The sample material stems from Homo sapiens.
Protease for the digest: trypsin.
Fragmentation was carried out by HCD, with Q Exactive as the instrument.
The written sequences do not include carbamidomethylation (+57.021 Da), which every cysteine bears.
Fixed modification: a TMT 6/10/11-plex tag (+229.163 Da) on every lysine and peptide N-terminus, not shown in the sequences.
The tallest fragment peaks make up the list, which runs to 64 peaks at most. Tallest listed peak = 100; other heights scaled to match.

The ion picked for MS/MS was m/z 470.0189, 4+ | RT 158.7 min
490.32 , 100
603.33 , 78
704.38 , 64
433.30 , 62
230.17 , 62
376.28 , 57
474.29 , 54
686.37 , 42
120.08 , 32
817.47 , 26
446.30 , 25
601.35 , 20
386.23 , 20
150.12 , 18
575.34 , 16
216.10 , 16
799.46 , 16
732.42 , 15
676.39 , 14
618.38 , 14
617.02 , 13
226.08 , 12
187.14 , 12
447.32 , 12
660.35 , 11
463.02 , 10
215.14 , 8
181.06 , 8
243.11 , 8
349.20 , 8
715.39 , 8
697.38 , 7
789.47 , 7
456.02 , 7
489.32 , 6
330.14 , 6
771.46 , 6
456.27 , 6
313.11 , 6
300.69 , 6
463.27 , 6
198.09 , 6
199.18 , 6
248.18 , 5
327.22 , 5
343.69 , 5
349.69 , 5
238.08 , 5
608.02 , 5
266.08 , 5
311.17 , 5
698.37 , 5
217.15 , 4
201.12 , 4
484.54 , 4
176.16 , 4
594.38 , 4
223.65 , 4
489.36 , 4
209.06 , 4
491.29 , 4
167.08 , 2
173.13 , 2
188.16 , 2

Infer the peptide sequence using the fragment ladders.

The neutral mass is 1876.046 Da for the 4+ precursor at m/z 470.0189.

y ladder (C-terminus first), start = water + proton (19.018):
y1 376.28: +357.26 = K(+229.16)
y2 433.30: +57.02 = G
y3 490.32: +57.02 = G
y4 618.38: +128.06 = Q
y5 732.42: +114.04 = N
From the last y ion up to MH+: 1144.63 = unidentified residues

The b ions, taken from the N-terminus, build up from a proton (1.007):
b1 327.22: +326.21 = P with the terminal +229.16
b2 474.29: +147.07 = F
b3 603.33: +129.04 = E
b4 704.38: +101.05 = T
b5 817.47: +113.09 = L/I

Across the two ladders, b 817.47 to the complement of y 732.42: 328.17 = unidentified residues

Putting the steps together: PFETL[gap 328.17]NQGGK. This is not a full sequence. I and L are not distinguished.

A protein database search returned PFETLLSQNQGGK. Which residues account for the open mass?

328.17 = LSQ (calculated 328.175)
Its calculated mass is 1876.046 Da, and the precursor gives 1876.046.

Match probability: 99%
Labelled peaks:
120.08	F immonium
173.13	internal-LS-CO
187.14	internal-TL-CO
198.09	internal-SQ-H2O
201.12	internal-LS
215.14	internal-TL
216.10	internal-SQ
217.15	y2++
230.17	tag ion
243.11	internal-QN
327.22	b1
330.14	internal-SQN
376.28	y1
433.30	y2
446.30	a2
474.29	b2
490.32	y3
575.34	a3
601.35	y4-NH3
603.33	b3
618.38	y4
676.39	a4
686.37	b4-H2O
704.38	b4
715.39	y5-NH3
732.42	y5
789.47	a5
799.46	b5-H2O
817.47	b5